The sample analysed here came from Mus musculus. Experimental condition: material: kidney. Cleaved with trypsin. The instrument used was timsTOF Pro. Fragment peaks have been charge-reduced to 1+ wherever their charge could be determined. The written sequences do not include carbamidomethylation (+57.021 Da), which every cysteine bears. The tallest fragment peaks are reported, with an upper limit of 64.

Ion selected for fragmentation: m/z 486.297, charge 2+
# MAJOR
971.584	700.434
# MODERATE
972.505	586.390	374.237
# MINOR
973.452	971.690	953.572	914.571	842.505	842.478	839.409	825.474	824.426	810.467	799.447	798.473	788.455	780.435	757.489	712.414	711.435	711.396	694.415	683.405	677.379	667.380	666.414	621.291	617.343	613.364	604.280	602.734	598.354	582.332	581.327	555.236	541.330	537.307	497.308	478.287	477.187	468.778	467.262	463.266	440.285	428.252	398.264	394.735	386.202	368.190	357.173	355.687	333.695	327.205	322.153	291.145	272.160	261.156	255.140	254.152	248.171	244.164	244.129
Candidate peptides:
1. GK[+86.0368]NVLINK: 0.75
Measured neutral mass: 970.579 Da
Assignments: 261.16: y2, 374.24: y3, 244.16: y4 2+, 586.39: y5, 700.43: y6, 914.57: y7, 272.16: b2, 386.20: b3, 598.35: b5, 711.44: b6, 825.47: b7, 244.13: y2-NH3, 683.41: y6-NH3, 254.15: b2-H2O, 368.19: b3-H2O, 467.26: b4-H2O, 581.33: b5-NH3, 694.42: b6-NH3, 971.58: p, 428.25: int. K[+86.0368]NV, 440.29: int. NVLI, 541.33: int. K[+86.0368]NVL